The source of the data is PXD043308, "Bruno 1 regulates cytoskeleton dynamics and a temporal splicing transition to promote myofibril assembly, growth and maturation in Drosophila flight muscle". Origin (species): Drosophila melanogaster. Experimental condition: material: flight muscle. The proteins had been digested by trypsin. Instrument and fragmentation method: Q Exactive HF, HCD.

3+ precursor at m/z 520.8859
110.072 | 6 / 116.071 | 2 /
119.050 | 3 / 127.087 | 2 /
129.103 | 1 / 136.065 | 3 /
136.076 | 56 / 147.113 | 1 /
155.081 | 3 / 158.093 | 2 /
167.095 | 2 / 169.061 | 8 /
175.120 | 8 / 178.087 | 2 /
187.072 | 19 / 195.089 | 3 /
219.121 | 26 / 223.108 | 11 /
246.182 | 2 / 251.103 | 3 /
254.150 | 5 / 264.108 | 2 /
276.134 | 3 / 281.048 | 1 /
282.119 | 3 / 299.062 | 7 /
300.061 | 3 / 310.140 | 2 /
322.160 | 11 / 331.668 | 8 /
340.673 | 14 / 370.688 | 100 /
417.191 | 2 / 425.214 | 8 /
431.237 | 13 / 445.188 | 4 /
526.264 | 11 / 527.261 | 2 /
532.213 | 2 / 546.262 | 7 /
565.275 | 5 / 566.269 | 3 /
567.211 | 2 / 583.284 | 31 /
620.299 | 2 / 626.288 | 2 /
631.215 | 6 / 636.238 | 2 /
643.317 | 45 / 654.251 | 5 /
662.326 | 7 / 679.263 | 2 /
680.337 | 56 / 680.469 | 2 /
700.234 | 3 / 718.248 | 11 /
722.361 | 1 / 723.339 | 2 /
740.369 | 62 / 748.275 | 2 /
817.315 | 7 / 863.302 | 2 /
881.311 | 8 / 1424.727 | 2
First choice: YSGHSM[Oxidation]SDPGTSYR
Est. probability: 99%
Mods: oxidation on M6; Molecular formula: C64H93N19O25S; Bonds covered: 8 of 13; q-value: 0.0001; Precursor neutral mass: 1559.636 Da; Order not shown by the fragments: Y1-S2, G3-H4, M6-D8, S12-Y13
Peak annotations: immonium H = 110.07, immonium Y = 136.08, y1-NH3+ = 158.09, y1+ = 175.12, a2+ = 223.11, b2+ = 251.10, int(SGH-H2O) = 264.11, int(SGH) = 282.12, y6-H2O++ = 331.67, y6++ = 340.67, a4+ = 417.19, y3+ = 425.21, b4+ = 445.19, y4+ = 526.26, b5+ = 532.21, y5-H2O+ = 565.28, y5+ = 583.28, y6-H2O+ = 662.33, y6+ = 680.34, b7-H2O+ = 748.28, b8-CH4SO+ = 817.32, b8-H2O+ = 863.30, b8+ = 881.31
Another precursor seems to contribute: EGIPPDQQR/2 at m/z 520.26, with b2+ = 187.07, y3+ = 431.24, y4+ = 546.26, y5+ = 643.32, y6+ = 740.37